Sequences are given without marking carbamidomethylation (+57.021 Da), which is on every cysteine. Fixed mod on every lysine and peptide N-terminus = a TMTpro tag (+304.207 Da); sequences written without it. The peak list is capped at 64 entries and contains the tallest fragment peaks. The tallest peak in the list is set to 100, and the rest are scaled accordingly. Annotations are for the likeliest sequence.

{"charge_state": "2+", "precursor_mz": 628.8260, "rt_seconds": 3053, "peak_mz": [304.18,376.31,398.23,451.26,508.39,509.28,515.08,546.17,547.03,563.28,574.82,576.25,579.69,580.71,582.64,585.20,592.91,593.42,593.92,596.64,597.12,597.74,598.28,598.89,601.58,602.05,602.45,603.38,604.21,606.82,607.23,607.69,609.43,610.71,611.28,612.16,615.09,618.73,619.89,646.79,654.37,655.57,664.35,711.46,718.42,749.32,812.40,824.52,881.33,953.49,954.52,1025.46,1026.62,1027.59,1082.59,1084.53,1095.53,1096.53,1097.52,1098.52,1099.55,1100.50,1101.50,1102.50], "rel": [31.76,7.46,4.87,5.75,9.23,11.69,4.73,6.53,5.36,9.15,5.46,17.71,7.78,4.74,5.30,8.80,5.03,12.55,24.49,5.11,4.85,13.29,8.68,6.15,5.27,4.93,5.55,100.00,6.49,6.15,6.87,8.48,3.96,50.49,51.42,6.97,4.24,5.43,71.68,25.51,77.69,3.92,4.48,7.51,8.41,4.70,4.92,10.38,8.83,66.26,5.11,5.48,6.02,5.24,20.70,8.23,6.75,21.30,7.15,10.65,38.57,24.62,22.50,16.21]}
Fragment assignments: 304.18 (y2 +ER), 603.38 (y5 +GLE), 718.42 (y6 +D), 881.33 (y7 +Y), 376.31 (b1 +A), 654.37 (b3 +YD), 711.46 (b4 +G), 824.52 (b5 +L), 953.49 (b6 +E), 1082.59 (b7 +E), 619.89 (p-H2O++), 604.21 (y5 M+1), 655.57 (b3 M+1), 954.52 (b6 M+1)
Rank 1: AYDGLEER (confidence 0.99)
PTMs: only the fixed ones
Elemental formula: C48[13C]7H86N12[15N]2O19
Matched intensity: 43%
Bonds covered: 7 of 7
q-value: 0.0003
Neutral mass: 1255.637 Da
Stretches of unproven order: none

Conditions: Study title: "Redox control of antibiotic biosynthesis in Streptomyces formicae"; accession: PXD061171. The sample was taken from Streptomyces formicae. The proteins underwent trypsin digestion. Peptides were fragmented with CID and the spectra were recorded on Orbitrap Eclipse. The fragment scans are low resolution (about ±0.5 m/z).